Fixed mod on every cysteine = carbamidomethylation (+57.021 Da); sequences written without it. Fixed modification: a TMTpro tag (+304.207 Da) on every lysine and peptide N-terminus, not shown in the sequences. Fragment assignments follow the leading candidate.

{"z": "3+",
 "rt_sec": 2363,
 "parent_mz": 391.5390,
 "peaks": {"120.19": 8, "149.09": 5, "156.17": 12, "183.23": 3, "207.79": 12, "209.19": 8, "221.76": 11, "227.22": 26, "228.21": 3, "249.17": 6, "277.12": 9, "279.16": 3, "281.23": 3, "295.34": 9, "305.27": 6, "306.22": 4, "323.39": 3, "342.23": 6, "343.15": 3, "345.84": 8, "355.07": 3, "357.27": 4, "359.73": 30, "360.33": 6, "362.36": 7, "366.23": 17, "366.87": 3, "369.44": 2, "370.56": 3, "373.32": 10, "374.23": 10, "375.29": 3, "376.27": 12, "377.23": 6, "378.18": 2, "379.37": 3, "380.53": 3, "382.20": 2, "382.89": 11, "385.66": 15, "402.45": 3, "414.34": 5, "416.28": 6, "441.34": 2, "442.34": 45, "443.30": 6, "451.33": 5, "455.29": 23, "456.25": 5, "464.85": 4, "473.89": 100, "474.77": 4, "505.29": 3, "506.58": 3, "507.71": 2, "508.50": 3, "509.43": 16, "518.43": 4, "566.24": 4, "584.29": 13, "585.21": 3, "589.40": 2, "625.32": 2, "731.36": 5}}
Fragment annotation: b(5)^2+ 473.89, b(1) 442.34, b(3)^2+ 359.73, y(2) 227.22, y(4) 455.29, y(6)^2+ 366.23, b(6)^2+ 509.43, prec-H2O^3+ 385.66, y(5) 584.29, y(1) 156.17, b(1)^2+ 221.76, b(2)^2+ 295.34, y(2)-H2O 209.19, Imm-F 120.19, b(1) isotope 443.30, y(3) 342.23, b(4)^2+ 416.28, y(6) 731.36, y(4) isotope 456.25, a(1) 414.34, y(5) isotope 585.21, b(2) 589.40
Proposed peptide: HFEIDAH (0.99)
Modifications: only the fixed ones | Share of listed intensity explained: 66% | Bonds covered: 6 of 6 | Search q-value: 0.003 | Order not fixed by the main ion series: none

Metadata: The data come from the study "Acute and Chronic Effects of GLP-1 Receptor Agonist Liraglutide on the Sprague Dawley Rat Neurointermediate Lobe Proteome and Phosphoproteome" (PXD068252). The sample is from Rattus norvegicus. Proteolysis was carried out with trypsin. Instrument used: Orbitrap Fusion Lumos. Fragmentation used: CID. Fragment masses are of low resolution, good to about 0.5 m/z.